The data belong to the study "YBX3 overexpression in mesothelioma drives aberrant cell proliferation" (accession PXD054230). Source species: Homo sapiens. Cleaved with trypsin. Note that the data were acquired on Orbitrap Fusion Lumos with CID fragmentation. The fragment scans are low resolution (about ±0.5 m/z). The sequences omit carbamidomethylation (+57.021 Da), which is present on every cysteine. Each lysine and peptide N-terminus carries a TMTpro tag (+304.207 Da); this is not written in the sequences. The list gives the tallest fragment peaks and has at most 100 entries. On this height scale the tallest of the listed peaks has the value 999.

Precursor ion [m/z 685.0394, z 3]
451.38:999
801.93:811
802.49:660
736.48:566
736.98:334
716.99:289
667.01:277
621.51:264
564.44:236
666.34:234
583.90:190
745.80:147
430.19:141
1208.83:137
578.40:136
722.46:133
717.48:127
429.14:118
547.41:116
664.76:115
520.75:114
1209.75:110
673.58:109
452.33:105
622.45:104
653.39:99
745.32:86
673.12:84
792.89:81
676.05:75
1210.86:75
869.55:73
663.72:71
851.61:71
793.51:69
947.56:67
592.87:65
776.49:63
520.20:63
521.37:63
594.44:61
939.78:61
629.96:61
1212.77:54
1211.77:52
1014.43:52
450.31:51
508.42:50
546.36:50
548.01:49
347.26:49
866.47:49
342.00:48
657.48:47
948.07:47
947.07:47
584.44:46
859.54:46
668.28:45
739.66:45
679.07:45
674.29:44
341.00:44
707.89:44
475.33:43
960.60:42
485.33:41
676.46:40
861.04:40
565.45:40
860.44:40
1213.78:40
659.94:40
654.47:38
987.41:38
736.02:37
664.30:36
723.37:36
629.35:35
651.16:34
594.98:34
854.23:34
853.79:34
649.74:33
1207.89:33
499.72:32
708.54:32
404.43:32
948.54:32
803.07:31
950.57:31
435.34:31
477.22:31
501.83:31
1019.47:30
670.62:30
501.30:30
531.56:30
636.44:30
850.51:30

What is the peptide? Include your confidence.
SDAPTSSSFFTGLK [0.99]

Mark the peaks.
- 451.38: y(1)
- 801.93: b(13)++
- 736.48: b(12)-H2O++
- 716.99: b(11)++
- 621.51: y(3)
- 564.44: y(2)
- 666.34: b(10)++
- 583.90: b(9)-H2O++
- 745.80: b(12)++
- 578.40: b(3)
- 722.46: y(4)
- 547.41: y(2)-NH3
- 452.33: y(1) isotope
- 622.45: y(3) isotope
- 792.89: b(13)-H2O++
- 869.55: y(5)
- 851.61: y(5)-H2O
- 776.49: b(5)
- 565.45: y(2) isotope
- 723.37: y(4) isotope
- 950.57: b(7)